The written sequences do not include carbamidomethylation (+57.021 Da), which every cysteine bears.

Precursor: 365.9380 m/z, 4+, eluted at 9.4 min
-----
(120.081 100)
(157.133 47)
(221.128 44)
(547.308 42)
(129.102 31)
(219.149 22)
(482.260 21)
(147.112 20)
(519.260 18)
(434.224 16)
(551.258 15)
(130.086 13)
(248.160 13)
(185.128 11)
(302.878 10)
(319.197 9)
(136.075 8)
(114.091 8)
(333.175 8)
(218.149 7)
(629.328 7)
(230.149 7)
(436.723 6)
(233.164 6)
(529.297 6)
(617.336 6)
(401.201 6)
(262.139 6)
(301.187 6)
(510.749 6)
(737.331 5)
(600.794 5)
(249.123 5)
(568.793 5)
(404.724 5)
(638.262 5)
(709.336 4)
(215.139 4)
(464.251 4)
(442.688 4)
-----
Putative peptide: IFVNDDRHVM[+15.9949]AK 0.99
Calculated mass: 1459.7242 Da; Precursor error: -0.9 ppm; Cleavages seen: 6 of 11; Protein's organism: Mus musculus; Observed mass: 1459.723 Da
Identified fragments:
y1	147.112
y2	218.149
y4	464.251
y7 2+	436.723
y9 2+	551.258
y10 2+	600.794
y1-H2O	129.102
y1-NH3	130.086
y3-CH4SO	301.187
y7-CH4SO 2+	404.724
y9-CH4SO 2+	519.260
y10-CH4SO 2+	568.793
a2	233.164
Imm-F	120.081

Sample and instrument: The origin of the sample is Mus musculus. The sample: genotype: wild type; treatment: IgG control pull-down. Protease: trypsin. Fragmentation by HCD; spectra measured on Q Exactive.